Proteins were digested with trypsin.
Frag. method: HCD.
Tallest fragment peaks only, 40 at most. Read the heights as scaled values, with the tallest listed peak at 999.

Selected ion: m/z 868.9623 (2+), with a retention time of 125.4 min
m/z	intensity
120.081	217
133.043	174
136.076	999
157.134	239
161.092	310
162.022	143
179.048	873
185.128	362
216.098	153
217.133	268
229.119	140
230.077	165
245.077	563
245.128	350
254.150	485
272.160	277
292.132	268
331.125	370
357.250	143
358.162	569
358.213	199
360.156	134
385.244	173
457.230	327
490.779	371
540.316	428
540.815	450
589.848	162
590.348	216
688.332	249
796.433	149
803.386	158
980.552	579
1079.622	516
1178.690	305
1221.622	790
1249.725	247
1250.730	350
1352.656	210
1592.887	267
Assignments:
ion	m/z
y10	1221.622
y11	1352.656
b3	272.160
b4	385.244
b3-H2O	254.150
a4	357.250
immonium F	120.081
First choice: ASLIMPFLDNQVNFK
Assignment confidence: low, 40%